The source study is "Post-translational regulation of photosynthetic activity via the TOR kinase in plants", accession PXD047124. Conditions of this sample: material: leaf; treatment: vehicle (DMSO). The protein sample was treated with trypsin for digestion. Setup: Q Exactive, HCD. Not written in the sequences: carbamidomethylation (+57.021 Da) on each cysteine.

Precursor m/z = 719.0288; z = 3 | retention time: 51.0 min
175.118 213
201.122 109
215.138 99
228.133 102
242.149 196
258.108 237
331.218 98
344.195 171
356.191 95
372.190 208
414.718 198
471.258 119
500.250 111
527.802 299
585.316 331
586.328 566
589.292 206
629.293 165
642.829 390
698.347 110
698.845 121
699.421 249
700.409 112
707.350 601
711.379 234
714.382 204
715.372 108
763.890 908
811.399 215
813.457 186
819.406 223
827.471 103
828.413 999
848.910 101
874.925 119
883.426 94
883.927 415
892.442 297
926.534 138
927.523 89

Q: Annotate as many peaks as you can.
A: 175.118: y1+; 331.218: y2+; 414.718: y7++; 471.258: y8++; 527.802: y9++; 585.316: y10++; 642.829: y11++; 707.350: y12++; 763.890: y13++; 828.413: y14++; 892.442: y15++; 372.190: b3+; 500.250: b4+; 629.293: b5+; 811.399: y7-NH3+; 698.347: y12-H2O++; 819.406: y14-H2O++; 883.927: y15-NH3++; 344.195: a3+; 242.149: int IQ; 258.108: int QE; 698.845: y12-H2O++ 13C

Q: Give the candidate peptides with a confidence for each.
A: (pyro)-QFIQELEDDILPAEAERR
Probability correct: 99%

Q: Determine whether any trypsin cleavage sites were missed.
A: 1 missed: after R17.

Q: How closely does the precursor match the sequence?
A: +2.4 ppm, based on a calculated m/z of 719.0270.

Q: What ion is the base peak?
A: m/z 828.413 corresponds to y14++, i.e. the last 14 residues (ELEDDILPAEAERR), charge 2+.